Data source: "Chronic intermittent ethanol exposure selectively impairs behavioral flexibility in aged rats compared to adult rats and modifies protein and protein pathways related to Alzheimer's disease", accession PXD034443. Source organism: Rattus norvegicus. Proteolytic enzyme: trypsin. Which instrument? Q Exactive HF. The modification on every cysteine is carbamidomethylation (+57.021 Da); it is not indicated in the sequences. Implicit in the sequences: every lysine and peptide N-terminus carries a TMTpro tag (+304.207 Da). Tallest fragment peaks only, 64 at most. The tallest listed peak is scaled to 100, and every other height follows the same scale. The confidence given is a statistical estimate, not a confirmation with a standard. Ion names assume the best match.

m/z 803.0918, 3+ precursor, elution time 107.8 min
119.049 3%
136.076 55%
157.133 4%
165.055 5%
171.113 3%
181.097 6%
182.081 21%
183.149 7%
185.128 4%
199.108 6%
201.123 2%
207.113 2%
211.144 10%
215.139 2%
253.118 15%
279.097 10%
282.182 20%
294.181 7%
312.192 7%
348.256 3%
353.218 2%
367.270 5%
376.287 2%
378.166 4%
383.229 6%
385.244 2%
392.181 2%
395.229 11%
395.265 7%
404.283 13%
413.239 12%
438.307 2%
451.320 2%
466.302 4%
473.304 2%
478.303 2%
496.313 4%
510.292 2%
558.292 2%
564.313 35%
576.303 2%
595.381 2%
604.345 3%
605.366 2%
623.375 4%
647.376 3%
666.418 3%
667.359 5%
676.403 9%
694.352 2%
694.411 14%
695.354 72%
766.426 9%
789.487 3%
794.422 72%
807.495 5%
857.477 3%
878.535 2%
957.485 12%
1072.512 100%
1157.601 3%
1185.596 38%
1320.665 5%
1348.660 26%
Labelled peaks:
  182.081 y1
  253.118 y2
  647.376 y6
  404.283 b1
  564.313 b2
  695.354 b3
  794.422 b4
  957.485 b5
  1072.512 b6
  1185.596 b7
  1348.660 b8
  376.287 a1
  667.359 a3
  766.426 a4
  1157.601 a7
  1320.665 a8
  157.133 internal-LA-28
  171.113 internal-PT-28
  181.097 internal-PT-18
  183.149 internal-PL-28
  185.128 internal-LA
  199.108 internal-PT
  211.144 internal-PL
  215.139 internal-TL
  279.097 internal-YD
  282.182 internal-PLA
  294.181 internal-PTL-18
  312.192 internal-PTL
  378.166 internal-VYD
  383.229 internal-TPLA
  392.181 internal-YDL
  395.265 internal-PLAI
  413.239 internal-PTLT
  466.302 internal-PLAIA
  510.292 internal-PTLTP
  623.375 internal-PTLTPL
  136.076 immonium Y
Peptide matches: {"VCMVYDLYPTLTPLAIAY": "very high, 99%"}
PTMs: only the fixed ones; Chemical formula: C107[13C]7H176N20[15N]2O30S2; Calculated mass: 2406.2540 Da; Precursor mass error: -0.2 ppm; Matched intensity: 86%; Source protein: Bifunctional purine biosynthesis protein ATIC (Atic, O35567); Species: Rattus norvegicus